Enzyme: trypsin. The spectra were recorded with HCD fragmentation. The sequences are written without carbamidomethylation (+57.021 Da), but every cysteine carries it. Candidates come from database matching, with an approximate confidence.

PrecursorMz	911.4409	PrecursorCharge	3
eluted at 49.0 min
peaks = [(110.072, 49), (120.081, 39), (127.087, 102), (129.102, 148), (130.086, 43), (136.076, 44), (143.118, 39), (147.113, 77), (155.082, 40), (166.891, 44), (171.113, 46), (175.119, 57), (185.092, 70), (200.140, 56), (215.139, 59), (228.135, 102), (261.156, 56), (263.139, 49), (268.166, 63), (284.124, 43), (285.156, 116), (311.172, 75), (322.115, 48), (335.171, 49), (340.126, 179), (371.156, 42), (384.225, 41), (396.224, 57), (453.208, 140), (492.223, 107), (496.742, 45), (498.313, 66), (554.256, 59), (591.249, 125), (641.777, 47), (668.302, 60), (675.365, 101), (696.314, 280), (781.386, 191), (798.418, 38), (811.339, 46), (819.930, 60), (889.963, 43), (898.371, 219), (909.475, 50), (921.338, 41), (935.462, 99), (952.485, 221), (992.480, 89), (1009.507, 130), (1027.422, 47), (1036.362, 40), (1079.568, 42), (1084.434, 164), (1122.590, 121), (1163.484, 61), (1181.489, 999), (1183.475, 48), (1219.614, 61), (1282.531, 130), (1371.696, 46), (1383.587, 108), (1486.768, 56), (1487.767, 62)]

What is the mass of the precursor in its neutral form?
The m/z less the proton mass (1.00728), all multiplied by 3, is 2731.301 Da.

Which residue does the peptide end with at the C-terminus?
Lysine, symbol K.

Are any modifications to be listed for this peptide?
The answer is yes: carbamylation on K8.

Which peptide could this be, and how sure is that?
DSHITNLK[Carbamyl]GLNLTTPGESDGFCANK
Match confidence: 99%
Could also be: -

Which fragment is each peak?
mz,ion
110.072,H immonium
120.081,F immonium
127.087,int. PG-CO
129.102,y_1-H2O
130.086,y_1-NH3
143.118,int. GL-CO
147.113,y_1
155.082,int. PG
171.113,int. GL
200.140,int. NL-CO
215.139,int. IT
228.135,int. NL
261.156,y_2
284.124,int. PGE
285.156,int. GLN
322.115,b_3-H2O
340.126,b_3
371.156,int. PGES
453.208,b_4
492.223,y_4
496.742,b_9-NH3++
554.256,b_5
591.249,y_11++
641.777,y_12++
668.302,b_6
675.365,b_12++
696.314,y_6
781.386,b_7
811.339,y_7
898.371,y_8
935.462,b_8-NH3
952.485,b_8
992.480,b_9-NH3
1009.507,b_9
1027.422,y_9
1084.434,y_10
1122.590,b_10
1163.484,y_11-H2O
1181.489,y_11
1219.614,b_11-NH3
1282.531,y_12
1383.587,y_13

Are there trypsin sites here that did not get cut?
No.

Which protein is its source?
Coronin-7 (CORO7, P57737), residues 484 to 508.